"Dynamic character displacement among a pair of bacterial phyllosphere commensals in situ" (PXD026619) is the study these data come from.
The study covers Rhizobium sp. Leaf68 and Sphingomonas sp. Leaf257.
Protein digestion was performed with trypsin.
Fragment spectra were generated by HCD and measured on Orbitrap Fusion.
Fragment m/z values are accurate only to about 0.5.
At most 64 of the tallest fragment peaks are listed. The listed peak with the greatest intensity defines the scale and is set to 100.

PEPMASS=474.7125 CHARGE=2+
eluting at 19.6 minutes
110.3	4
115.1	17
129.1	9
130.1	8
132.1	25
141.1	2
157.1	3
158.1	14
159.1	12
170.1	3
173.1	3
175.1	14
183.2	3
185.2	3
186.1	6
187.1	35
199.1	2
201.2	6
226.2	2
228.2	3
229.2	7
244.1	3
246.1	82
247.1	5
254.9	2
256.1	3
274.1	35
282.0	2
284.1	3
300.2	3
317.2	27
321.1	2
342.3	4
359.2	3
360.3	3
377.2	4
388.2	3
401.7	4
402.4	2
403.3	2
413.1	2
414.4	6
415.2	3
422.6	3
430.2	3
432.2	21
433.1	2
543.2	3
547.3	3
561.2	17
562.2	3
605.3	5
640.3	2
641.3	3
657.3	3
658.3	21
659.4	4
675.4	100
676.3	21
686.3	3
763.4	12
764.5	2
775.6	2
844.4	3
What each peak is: 175.1: y1 +R | 317.2: y3 +AA | 432.2: y4 +D | 561.2: y5 +E | 675.4: y6 +N | 274.1: b2 +SW | 388.2: b3 +N | 157.1: y1-H2O | 158.1: y1-NH3 | 228.2: y2-H2O | 229.2: y2-NH3 | 300.2: y3-NH3 | 543.2: y5-H2O | 657.3: y6-H2O | 658.3: y6-NH3 | 844.4: y7-NH3 | 256.1: b2-H2O | 246.1: y2 or a2 | 159.1: W immonium | 433.1: y4 13C | 562.2: y5 13C | 659.4: y6-NH3 13C | 676.3: y6 13C
Putative peptide: SWNEDAAR
Probability correct: 0.99
Modifications: none | Formula: C39H57N13O15 | Error: +0.8 ppm | Explained intensity: 65% | Bond coverage: 5 of 7 | Neutral mass: 947.410 Da